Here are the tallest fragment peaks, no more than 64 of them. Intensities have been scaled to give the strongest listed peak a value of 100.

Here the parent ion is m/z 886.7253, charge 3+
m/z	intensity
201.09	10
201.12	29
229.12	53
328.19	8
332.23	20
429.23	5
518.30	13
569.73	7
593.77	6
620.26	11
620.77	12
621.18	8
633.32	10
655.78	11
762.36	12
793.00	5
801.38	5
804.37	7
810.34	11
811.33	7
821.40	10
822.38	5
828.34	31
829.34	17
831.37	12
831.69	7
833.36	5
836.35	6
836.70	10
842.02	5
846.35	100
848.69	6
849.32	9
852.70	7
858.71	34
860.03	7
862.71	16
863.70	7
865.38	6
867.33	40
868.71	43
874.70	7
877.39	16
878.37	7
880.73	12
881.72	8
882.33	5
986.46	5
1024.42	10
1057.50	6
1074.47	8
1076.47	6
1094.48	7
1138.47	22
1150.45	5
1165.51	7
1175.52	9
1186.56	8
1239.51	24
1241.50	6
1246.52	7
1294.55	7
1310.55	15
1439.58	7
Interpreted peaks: {"332.23": "y(3)", "518.30": "y(5)", "633.32": "y(6)", "762.36": "y(7)", "877.39": "y(8)", "1024.42": "y(9)", "1138.47": "y(10)", "569.73": "y(10)^2", "1239.51": "y(11)", "620.26": "y(11)^2", "1310.55": "y(12)", "655.78": "y(12)^2", "1439.58": "y(13)", "229.12": "b(2)", "328.19": "b(3)", "429.23": "b(4)", "1074.47": "y(10)-CH4SO", "1175.52": "y(11)-CH4SO", "811.33": "y(15)-NH3^2", "201.12": "a(2)", "880.73": "p-H2O^3", "620.77": "y(11)^2 M+1"}
What it could be:
1) VEVTK[+162.0528]DEGQAEATNM[+15.9949]DEDADGKK (strong, 90%)
Elemental formula: C105H172N28O50S
Mass error: +1.6 ppm
Matched intensity: 38%
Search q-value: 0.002

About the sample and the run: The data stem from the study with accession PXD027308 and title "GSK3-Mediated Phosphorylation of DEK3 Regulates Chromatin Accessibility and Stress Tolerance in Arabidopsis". The sample material stems from Arabidopsis thaliana. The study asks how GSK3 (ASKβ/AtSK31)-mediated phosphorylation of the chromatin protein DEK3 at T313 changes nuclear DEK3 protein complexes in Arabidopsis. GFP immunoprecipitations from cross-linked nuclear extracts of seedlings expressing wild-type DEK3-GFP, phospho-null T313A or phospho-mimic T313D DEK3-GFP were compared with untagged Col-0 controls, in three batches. Sample conditions: material: seedling nuclei; time: 10 days old; genotype: DEK3-GFP wild type; treatment: GFP immunoprecipitation; extract: anti-GFP pull-down of cross-linked nuclear extract. Digest: trypsin. Acquisition details: instrument Q Exactive, fragmentation HCD.